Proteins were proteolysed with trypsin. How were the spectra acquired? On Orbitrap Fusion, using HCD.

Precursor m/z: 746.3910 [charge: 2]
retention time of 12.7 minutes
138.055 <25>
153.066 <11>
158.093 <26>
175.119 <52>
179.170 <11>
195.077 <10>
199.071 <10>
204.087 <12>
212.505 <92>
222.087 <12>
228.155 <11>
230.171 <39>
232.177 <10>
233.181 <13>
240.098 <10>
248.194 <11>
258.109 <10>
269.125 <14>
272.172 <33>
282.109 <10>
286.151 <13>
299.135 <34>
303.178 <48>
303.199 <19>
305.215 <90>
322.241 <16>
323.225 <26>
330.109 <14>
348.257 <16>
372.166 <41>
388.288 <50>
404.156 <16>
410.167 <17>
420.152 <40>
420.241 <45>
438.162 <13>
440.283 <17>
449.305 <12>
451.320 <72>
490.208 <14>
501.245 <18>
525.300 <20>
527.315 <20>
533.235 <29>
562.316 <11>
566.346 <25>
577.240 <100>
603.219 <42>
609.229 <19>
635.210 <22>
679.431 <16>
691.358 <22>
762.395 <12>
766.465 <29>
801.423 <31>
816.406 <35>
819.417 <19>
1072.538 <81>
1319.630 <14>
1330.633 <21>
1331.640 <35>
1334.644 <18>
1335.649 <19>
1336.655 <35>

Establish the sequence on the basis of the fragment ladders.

Precursor: m/z 746.3910; charge: 2+; neutral mass: 1490.767 Da.

The y ions, taken from the C-terminus, build up from water plus a proton (19.018):
y1 175.119: +156.101 = R
y2 303.178: +128.059 = Q
y? 801.423: +498.245 = an unread stretch
y? 1072.538: +271.115 = tentatively D + R, order unknown
The gap from the last y ion to the whole peptide (MH+) is 419.24, which corresponds to D with the terminal +304.21

From the N-terminus, the b series, with one proton (1.007) as its origin:
b1 420.241: +419.234 = D with the terminal +304.21
b3 562.316: +142.075 = possibly A + A
b4 691.358: +129.042 = E
b5 762.395: +71.037 = A
b6 819.417: +57.022 = G

Between the cleavages of b 819.417 and y 303.178, by the precursor mass: 370.19 = an unread stretch

From these steps alone: (+304.21)-D<142.075>EAG<370.19>QR.

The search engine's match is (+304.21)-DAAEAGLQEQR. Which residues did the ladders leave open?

AA weighs 142.074, for the gap of 142.075.
LQE weighs 370.185, for the gap of 370.19.
Calculated mass 1490.765 Da; observed 1490.767 Da.

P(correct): 99%
Ions assigned: 158.093 y1-NH3, 175.119 y1, 240.098 int EAG-H2O, 258.109 int EAG, 286.151 y2-NH3, 303.178 y2, 305.215 cleaved tag, 420.241 b1, 562.316 b3, 691.358 b4, 762.395 b5, 801.423 y7, 819.417 b6, 1072.538 y10